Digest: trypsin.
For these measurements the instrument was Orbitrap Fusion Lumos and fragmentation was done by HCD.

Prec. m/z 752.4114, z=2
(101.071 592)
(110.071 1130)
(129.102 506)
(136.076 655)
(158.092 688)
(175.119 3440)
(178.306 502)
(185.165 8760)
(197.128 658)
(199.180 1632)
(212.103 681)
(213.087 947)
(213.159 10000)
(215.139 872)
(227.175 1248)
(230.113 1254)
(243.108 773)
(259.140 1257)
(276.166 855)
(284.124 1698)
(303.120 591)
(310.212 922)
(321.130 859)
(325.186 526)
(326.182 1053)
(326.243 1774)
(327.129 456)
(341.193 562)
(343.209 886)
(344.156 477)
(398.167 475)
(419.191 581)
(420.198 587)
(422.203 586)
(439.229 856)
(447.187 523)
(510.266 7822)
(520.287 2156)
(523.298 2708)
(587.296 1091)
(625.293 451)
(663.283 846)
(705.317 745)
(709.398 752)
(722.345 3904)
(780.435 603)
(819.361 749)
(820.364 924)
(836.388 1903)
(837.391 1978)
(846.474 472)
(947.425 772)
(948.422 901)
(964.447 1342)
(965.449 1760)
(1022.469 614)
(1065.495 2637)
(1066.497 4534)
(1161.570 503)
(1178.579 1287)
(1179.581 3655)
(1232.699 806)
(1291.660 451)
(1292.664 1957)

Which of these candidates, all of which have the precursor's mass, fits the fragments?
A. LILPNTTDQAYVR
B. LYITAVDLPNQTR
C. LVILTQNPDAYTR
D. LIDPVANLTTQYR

LVILTQNPDAYTR, candidate C. Matched b and y fragment ions: 2 for A, 2 for B, 13 for C and 2 for D.

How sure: 99%
Assignments: 175.119 [y1] | 276.166 [y2] | 439.229 [y3] | 510.266 [y4] | 625.293 [y5] | 722.345 [y6] | 836.388 [y7] | 964.447 [y8] | 1065.495 [y9] | 1178.579 [y10] | 1291.660 [y11] | 213.159 [b2] | 326.243 [b3] | 158.092 [y1-NH3] | 259.140 [y2-NH3] | 422.203 [y3-NH3] | 705.317 [y6-NH3] | 819.361 [y7-NH3] | 947.425 [y8-NH3] | 185.165 [a2] | 197.128 [int LT-H2O] | 199.180 [int IL-CO] | 212.103 [int NP] | 213.087 [int PD] | 215.139 [int LT] | 227.175 [int IL] | 230.113 [int TQ] | 243.108 [int QN] | 284.124 [int PDA] | 327.129 [int NPD] | 344.156 [int TQN] | 398.167 [int NPDA] | 447.187 [int PDAY] | 101.071 [imm. Q] | 136.076 [imm. Y] | 837.391 [y7 isotope] | 948.422 [y8-NH3 isotope]